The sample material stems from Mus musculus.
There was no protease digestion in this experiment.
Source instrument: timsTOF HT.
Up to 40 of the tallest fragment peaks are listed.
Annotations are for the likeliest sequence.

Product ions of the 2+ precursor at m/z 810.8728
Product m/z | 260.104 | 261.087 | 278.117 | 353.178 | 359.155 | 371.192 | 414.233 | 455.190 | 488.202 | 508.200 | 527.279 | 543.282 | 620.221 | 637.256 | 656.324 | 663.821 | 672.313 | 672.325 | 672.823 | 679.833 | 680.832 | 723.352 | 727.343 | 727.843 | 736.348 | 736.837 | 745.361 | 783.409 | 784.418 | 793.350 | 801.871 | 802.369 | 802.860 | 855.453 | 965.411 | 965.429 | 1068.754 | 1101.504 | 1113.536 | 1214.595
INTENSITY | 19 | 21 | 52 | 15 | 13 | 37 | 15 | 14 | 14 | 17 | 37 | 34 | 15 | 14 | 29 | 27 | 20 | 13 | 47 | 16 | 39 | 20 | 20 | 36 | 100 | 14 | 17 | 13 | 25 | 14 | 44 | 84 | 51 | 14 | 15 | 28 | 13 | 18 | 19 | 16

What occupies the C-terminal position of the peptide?
Methionine, symbol M.

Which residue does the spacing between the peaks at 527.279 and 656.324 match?
Spacing 129.045 -> glutamate (E), residue mass 129.043.

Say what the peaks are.
y(2)-H2O	260.104
y(2)-NH3	261.087
y(2)	278.117
b(3)-H2O	353.178
internal-TEQ	359.155
b(3)	371.192
internal-KEGV	414.233
y(4)	508.200
b(5)	527.279
y(5)-NH3	620.221
y(5)	637.256
b(6)	656.324
b(12)^2	672.325
b(13)-H2O^2	727.343
b(13)-NH3^2	727.843
b(13)^2	736.348
b(7)	784.418
parent-H2O^2	801.871
parent-NH3^2	802.369
b(8)	855.453
y(8)	965.429
b(10)	1113.536
b(11)	1214.595

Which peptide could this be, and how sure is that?
(+42.01)-AKEGVEKAEETEQM (prob. 99%)

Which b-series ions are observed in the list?
b3, b5, b6, b7, b8, b10, b11, b12 and b13.